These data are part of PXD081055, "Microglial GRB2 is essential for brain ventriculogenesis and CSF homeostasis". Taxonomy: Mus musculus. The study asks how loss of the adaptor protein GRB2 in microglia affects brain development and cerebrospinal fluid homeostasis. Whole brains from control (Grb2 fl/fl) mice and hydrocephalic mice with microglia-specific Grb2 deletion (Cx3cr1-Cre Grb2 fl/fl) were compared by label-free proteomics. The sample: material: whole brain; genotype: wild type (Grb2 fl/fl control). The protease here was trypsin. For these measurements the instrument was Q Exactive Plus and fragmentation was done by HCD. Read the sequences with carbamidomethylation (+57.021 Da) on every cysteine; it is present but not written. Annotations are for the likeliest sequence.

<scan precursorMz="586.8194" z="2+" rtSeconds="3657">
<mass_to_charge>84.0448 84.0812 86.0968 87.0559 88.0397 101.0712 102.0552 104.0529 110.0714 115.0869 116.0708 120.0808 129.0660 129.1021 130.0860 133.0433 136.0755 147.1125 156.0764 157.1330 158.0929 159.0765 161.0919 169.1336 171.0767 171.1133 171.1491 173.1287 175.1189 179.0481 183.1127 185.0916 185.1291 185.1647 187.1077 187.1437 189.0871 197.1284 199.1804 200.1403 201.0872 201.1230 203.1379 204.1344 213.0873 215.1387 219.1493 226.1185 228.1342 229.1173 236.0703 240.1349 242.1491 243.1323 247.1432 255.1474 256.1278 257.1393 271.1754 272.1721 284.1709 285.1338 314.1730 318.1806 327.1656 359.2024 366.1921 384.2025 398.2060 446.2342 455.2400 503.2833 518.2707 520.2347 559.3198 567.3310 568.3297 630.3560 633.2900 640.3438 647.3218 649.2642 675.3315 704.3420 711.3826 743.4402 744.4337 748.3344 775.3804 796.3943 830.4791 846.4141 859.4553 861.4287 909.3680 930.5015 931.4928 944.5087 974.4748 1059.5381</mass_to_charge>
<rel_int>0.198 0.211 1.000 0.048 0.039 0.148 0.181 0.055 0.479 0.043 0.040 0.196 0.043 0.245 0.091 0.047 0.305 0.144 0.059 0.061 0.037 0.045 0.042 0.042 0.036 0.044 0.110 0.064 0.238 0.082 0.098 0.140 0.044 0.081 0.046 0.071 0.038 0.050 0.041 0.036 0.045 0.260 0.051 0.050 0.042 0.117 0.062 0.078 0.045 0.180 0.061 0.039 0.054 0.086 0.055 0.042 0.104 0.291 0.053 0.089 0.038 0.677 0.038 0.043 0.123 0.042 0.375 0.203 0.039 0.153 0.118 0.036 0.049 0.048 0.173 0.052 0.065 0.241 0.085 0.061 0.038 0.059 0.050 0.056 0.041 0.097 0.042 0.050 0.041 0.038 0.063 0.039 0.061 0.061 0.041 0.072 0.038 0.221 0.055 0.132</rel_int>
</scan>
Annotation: 86.0968 (immonium L/I); 88.0397 (immonium D); 158.0929 (y1-NH3+); 175.1189 (y1+); 201.1230 (a2+); 229.1173 (b2+); 255.1474 (y2-NH3+); 272.1721 (y2+); 359.2024 (y3+); 446.2342 (y4+); 559.3198 (y5+); 630.3560 (y6+); 743.4402 (y7+); 830.4791 (y8+); 944.5087 (y10+); 1059.5381 (y11+)
Ranking: {"LDGGSLAISSPR": "99%"}
Monoisotopic mass: 1171.6197 Da
Explained intensity: 28%
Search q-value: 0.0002
Precursor neutral mass: 1171.624 Da